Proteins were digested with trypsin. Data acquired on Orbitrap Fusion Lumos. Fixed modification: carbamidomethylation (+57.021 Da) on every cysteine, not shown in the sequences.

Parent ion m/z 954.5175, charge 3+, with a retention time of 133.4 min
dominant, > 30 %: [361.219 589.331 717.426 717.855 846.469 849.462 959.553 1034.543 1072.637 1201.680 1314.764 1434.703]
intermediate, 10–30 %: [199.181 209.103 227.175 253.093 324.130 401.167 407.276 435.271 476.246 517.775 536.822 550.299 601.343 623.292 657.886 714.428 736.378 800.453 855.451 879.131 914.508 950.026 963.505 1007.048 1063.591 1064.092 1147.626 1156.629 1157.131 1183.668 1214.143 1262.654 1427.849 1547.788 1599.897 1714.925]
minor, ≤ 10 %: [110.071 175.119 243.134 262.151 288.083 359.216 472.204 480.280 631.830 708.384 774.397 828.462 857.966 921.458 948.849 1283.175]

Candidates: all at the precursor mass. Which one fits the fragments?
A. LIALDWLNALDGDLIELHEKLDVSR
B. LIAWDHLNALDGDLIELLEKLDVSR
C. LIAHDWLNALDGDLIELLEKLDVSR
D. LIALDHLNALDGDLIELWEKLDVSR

The peptide is LIAHDWLNALDGDLIELLEKLDVSR (C).

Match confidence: confident
Peaks accounted for:
175.119  y1+
262.151  y2+
361.219  y3+
476.246  y4+
589.331  y5+
717.426  y6+
359.216  y6++
846.469  y7+
959.553  y8+
480.280  y8++
1072.637  y9+
536.822  y9++
1201.680  y10+
601.343  y10++
1314.764  y11+
657.886  y11++
1427.849  y12+
714.428  y12++
1599.897  y14+
800.453  y14++
1714.925  y15+
857.966  y15++
914.508  y16++
950.026  y17++
1007.048  y18++
1063.591  y19++
1156.629  y20++
1214.143  y21++
855.451  y22+++
879.131  y23+++
227.175  b2+
435.271  b4+
550.299  b5+
736.378  b6+
849.462  b7+
963.505  b8+
1034.543  b9+
517.775  b9++
1147.626  b10+
1262.654  b11+
631.830  b11++
1434.703  b13+
717.855  b13++
1547.788  b14+
774.397  b14++
828.462  y7-H2O+
1183.668  y10-H2O+
199.181  a2+
407.276  a4+
708.384  a6+
948.849  precursor-NH3+++
209.103  int. AH
243.134  int. IE
253.093  int. HD
288.083  int. DGD
324.130  int. AHD
401.167  int. LDGD
110.071  immonium H
1064.092  y19++ isotope
1157.131  y20++ isotope